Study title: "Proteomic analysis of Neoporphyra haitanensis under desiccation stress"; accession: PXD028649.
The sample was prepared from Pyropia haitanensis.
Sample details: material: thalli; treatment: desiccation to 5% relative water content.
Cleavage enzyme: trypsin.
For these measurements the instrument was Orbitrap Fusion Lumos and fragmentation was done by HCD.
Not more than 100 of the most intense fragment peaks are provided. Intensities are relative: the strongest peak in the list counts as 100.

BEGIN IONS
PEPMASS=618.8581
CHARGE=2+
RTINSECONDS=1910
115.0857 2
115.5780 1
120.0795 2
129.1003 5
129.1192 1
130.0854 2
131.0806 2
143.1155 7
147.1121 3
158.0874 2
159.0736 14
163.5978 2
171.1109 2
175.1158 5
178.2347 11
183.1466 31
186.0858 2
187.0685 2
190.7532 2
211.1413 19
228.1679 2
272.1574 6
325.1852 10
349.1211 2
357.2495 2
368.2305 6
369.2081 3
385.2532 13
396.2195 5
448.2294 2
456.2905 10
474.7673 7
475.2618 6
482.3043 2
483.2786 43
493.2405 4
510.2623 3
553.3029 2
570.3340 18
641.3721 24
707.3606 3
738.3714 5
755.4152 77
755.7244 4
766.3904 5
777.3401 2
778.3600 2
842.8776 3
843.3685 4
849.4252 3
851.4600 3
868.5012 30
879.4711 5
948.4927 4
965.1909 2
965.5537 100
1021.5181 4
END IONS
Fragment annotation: 175.1158 = y1; 385.2532 = y3; 456.2905 = y4; 570.3340 = y5; 641.3721 = y6; 755.4152 = y7; 868.5012 = y8; 965.5537 = y9; 483.2786 = y9 2+; 159.0736 = b2; 272.1574 = b3; 369.2081 = b4; 482.3043 = b5; 368.2305 = y3-NH3; 553.3029 = y5-NH3; 851.4600 = y8-NH3; 474.7673 = y9-NH3 2+; 131.0806 = a2; 171.1109 = int GL; 183.1466 = int LP-CO; 186.0858 = int NA; 211.1413 = int LP; 325.1852 = int PLN; 396.2195 = int PLNA; 510.2623 = int PLNAN
Best hit: TGLPLNANAPIR - 0.99
PTMs: none
Calculated mass: 1235.6986 Da
Error: +2.4 ppm
Intensity explained: 81%
Bond coverage: 9 of 11
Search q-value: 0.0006
From protein: Uncharacterized protein (I4F81_006313, A0ACC3C0T7)
Position in protein: 263-274
Neutral mass: 1235.702 Da
Peptide ends: one end was not made by the enzyme